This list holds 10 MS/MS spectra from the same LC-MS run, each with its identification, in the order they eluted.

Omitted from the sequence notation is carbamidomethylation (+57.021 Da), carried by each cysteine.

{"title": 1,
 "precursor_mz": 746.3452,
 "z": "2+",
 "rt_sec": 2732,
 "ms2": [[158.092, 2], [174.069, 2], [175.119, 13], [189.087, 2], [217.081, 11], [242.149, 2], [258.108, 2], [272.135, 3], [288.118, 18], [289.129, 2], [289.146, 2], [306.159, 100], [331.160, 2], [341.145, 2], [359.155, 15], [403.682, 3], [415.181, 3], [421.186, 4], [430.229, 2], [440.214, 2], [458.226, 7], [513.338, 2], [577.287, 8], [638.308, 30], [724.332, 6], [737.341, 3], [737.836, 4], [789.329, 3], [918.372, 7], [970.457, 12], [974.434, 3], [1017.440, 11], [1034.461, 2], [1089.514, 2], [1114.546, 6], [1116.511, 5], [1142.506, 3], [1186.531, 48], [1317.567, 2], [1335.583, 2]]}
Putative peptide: TDAAVVENDRDMR
Conf.: 99%
Peak labels: 306.16 (y2); 1186.53 (b11); 638.31 (y11^2); 288.12 (b3); 359.16 (b4); 175.12 (y1); 1017.44 (y8-NH3); 217.08 (b2); 577.29 (y4); 458.23 (b5); 918.37 (y7-NH3); 1116.51 (y9-NH3); 421.19 (y3); 737.84 (p-NH3^2); 789.33 (y6-NH3); 403.68 (y6^2); 272.14 (DR internal); 737.34 (p-H2O^2); 430.23 (a5); 242.15 (AAV internal); 331.16 (a4); 341.15 (b4-H2O); 289.13 (y2-NH3); 189.09 (a2); 1034.46 (y8); 1317.57 (b12); 158.09 (y1-NH3); 440.21 (b5-H2O); 258.11 (DAA internal)

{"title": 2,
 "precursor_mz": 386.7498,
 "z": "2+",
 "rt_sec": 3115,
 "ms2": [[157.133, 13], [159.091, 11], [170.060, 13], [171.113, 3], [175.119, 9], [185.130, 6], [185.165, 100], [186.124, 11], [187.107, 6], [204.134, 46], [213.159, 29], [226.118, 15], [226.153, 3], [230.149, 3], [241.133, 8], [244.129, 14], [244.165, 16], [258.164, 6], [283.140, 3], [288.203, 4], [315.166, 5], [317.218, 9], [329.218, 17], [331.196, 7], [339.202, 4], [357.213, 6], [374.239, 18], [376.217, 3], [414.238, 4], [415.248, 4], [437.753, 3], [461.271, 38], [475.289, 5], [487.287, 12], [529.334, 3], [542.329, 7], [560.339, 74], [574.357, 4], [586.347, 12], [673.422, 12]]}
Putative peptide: VIVSGIGK
Conf.: 99%
Peak labels: 185.17 (a2); 560.34 (y6); 204.13 (y2); 461.27 (y5); 213.16 (b2); 374.24 (y4); 226.12 (VSG-H2O internal); 244.13 (VSG internal); 673.42 (y7); 186.12 (y2-H2O); 317.22 (y3); 542.33 (y6-H2O); 357.21 (y4-NH3); 187.11 (y2-NH3); 315.17 (SGIG internal); 171.11 (GI internal)

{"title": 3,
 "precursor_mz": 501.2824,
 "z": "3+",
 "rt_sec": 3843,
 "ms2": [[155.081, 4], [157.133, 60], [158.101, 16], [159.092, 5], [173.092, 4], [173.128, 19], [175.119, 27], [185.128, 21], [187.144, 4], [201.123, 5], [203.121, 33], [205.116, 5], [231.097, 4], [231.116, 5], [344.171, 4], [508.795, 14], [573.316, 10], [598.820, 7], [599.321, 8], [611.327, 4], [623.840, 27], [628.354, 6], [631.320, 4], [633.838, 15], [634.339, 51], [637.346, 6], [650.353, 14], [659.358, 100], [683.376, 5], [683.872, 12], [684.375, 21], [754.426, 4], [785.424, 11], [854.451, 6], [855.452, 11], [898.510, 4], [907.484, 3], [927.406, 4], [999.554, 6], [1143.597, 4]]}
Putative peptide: AIATETLTLRQER
Conf.: 90%
Peak labels: 659.36 (y11^2); 157.13 (a2); 175.12 (y1); 623.84 (y10^2); 185.13 (b2); 684.38 (y5-NH3); 508.80 (y8^2); 650.35 (y11-H2O^2); 785.42 (y6-NH3); 573.32 (y9^2); 999.55 (y8-NH3); 173.09 (AT internal); 898.51 (y7-NH3); 231.10 (TE internal); 155.08 (AT-H2O internal)

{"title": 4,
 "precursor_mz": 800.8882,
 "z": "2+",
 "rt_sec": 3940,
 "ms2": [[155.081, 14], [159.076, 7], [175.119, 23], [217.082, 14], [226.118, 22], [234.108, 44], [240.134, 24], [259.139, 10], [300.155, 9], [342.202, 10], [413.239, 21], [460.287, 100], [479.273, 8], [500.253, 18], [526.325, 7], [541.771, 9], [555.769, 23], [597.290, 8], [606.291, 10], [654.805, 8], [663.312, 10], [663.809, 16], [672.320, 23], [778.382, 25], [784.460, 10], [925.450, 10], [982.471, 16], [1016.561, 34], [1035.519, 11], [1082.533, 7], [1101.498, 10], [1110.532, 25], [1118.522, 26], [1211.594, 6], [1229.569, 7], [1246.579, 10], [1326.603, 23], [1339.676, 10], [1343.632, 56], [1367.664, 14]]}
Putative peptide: ASVPGAPRPSDFGQTN
Conf.: 90%
Peak labels: 1343.63 (y13); 234.11 (y2); 1118.52 (y10); 240.13 (b3-H2O); 1326.60 (y13-NH3); 672.32 (y13^2); 226.12 (PGA internal); 663.81 (y13-NH3^2); 217.08 (y2-NH3); 1367.66 (b14); 1035.52 (b11); 663.31 (y13-H2O^2); 1101.50 (y10-NH3); 1339.68 (a14); 1246.58 (y12); 479.27 (PGAPR internal); 159.08 (b2)

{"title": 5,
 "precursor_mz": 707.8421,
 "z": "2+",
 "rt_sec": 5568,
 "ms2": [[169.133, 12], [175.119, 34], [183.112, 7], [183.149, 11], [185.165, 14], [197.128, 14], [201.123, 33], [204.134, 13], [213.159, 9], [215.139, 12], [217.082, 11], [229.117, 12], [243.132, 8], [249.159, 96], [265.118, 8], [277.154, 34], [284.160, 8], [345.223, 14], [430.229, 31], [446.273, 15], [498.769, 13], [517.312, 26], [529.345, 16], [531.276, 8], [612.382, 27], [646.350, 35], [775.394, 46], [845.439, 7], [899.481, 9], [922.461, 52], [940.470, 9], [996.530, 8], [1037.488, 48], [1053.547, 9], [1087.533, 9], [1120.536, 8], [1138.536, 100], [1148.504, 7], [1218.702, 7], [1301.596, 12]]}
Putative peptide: LYTDFEEATGIR
Conf.: 99%
Peak labels: 1138.54 (y10); 249.16 (a2); 922.46 (y8); 1037.49 (y9); 775.39 (y7); 646.35 (y6); 175.12 (y1); 277.15 (b2); 517.31 (y5); 446.27 (y4); 345.22 (y3); 1301.60 (y11); 217.08 (TD internal); 265.12 (YT internal)

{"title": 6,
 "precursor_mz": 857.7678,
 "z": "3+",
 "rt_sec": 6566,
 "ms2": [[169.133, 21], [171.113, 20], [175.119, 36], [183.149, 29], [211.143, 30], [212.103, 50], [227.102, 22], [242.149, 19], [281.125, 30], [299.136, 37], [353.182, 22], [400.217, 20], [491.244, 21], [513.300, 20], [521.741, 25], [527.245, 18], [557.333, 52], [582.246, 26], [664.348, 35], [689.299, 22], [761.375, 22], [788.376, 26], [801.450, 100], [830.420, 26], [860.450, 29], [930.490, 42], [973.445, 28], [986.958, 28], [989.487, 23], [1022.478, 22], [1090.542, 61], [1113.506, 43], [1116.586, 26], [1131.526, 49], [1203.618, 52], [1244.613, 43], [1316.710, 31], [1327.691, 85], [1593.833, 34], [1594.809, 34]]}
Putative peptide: FQEHFVNASAIPNSVEPFPELAK
Conf.: 90%
Peak labels: 801.45 (y7); 1327.69 (y12); 1203.62 (y22-H2O^2); 557.33 (y5); 212.10 (PN internal); 1131.53 (b10); 1113.51 (b10-H2O); 1244.61 (b11); 930.49 (y8); 299.14 (PNS internal); 664.35 (y12^2); 281.13 (PNS-H2O internal); 211.14 (IP internal); 183.15 (IP-CO internal); 973.45 (b8); 1116.59 (y10); 788.38 (b6); 521.74 (b9-H2O^2); 689.30 (b5); 227.10 (EP internal); 527.25 (PNSVE internal)

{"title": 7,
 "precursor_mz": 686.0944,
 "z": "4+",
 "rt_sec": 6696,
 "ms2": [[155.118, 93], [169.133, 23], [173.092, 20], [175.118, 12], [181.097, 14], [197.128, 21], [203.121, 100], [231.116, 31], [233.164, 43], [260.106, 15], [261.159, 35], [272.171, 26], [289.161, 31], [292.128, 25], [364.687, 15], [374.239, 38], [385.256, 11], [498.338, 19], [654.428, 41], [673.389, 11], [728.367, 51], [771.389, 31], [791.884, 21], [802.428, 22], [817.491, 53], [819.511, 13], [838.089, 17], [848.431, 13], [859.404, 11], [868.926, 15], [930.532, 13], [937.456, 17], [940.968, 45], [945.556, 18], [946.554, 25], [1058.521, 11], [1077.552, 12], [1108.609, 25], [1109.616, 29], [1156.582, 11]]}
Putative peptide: VMAGAPVIEHGMVEQDFKELADAGVK
Conf.: 90%
Peak labels: 203.12 (a2); 374.24 (y4); 771.39 (y21^3); 231.12 (b2); 802.43 (y8); 937.46 (y17^2); 260.11 (MAG internal); 868.93 (y16^2); 930.53 (y9); 673.39 (y7); 1156.58 (y21^2); 1058.52 (y19^2)

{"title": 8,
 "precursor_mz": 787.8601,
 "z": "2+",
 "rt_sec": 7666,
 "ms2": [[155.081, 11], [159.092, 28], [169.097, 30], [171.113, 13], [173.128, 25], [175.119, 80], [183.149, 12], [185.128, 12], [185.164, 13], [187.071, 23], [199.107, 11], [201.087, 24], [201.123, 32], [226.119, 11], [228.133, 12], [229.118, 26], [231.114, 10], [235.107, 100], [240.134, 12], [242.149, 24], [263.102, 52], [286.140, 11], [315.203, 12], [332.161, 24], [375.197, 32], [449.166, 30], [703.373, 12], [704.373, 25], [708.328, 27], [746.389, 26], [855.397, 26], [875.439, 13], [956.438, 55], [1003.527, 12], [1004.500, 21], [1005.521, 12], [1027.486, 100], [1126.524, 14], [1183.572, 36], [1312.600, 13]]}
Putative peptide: DFEGVATFFADAER
Conf.: 99%
Peak labels: 1027.49 (y9); 235.11 (a2); 175.12 (y1); 956.44 (y8); 263.10 (b2); 1183.57 (y11); 375.20 (y3); 449.17 (b4); 708.33 (y6); 855.40 (y7); 201.09 (AE internal); 187.07 (EG internal); 171.11 (VA internal); 1312.60 (y12); 228.13 (GVA internal); 286.14 (EGV internal)

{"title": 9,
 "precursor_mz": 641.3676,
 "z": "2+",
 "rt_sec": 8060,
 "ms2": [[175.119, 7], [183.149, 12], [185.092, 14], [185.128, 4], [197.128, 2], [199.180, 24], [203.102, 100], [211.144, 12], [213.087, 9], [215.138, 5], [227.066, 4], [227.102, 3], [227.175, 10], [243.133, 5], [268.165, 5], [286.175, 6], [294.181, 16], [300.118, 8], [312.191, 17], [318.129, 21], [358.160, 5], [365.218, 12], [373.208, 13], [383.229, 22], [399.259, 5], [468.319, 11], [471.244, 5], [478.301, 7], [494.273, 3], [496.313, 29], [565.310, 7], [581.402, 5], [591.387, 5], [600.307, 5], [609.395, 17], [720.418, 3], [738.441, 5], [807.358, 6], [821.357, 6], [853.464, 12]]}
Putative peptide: LIPLTALLEDPS
Conf.: 90%
Peak labels: 203.10 (y2); 496.31 (PLTAL internal); 199.18 (a2); 383.23 (PLTA internal); 318.13 (y3); 609.40 (b6); 312.19 (PLT internal); 294.18 (PLT-H2O internal); 185.09 (y2-H2O); 211.14 (IP internal); 183.15 (IP-CO internal); 227.18 (b2); 213.09 (DP internal); 300.12 (y3-H2O); 286.18 (LTA internal); 591.39 (b6-H2O); 243.13 (LE internal); 215.14 (LT internal); 358.16 (LED internal); 581.40 (a6); 471.24 (LLED internal); 268.17 (LTA-H2O internal); 399.26 (LTAL internal); 185.13 (AL internal); 197.13 (LT-H2O internal)

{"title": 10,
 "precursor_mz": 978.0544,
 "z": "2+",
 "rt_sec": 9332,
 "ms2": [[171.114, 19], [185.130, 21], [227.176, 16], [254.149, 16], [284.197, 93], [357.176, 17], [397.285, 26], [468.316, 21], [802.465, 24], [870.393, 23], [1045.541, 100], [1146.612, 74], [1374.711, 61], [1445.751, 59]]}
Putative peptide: AVLLLAEVTGGELALDATAK
Conf.: 90%
Peak labels: 1045.54 (y11); 284.20 (b3); 1146.61 (y12); 1374.71 (y14); 1445.75 (y15); 397.29 (b4); 802.47 (y8); 185.13 (LA internal); 171.11 (b2); 357.18 (GGEL internal); 227.18 (LL internal)

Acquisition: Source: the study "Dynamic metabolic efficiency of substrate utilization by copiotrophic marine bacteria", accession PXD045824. The study's record names Alteromonas macleodii and Ruegeria pomeroyi DSS-3. Sample conditions: strain: DSS-3; material: cells; medium: acetate. Proteins were digested with trypsin. MS used: Orbitrap Fusion.